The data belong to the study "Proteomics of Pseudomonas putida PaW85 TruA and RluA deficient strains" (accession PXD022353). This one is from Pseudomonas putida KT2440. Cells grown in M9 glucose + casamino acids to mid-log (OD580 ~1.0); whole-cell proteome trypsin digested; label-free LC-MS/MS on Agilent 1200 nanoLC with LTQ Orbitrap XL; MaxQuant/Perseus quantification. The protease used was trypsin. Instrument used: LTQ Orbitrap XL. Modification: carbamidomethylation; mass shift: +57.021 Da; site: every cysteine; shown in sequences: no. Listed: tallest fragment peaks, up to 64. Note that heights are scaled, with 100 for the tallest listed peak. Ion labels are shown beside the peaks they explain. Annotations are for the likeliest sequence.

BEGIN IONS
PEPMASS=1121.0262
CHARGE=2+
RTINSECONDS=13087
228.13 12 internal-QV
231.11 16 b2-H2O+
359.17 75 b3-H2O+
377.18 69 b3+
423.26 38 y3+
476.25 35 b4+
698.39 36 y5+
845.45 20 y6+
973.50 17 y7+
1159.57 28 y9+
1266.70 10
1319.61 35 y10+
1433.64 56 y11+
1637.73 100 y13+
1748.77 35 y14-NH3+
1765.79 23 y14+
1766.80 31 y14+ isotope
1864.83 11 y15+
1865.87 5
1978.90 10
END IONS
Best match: FTQVQGFNCGEQFFQYLK, very strong, 99%
Chemical formula: C104H145N25O29S | Calculated mass: 2240.0361 Da | Matched intensity: 96% | Backbone bonds with an ion: 10 of 17 | Source protein: Allantoinase (puuE, Q88F13) | Organism: Pseudomonas putida | Observed mass: 2240.038 Da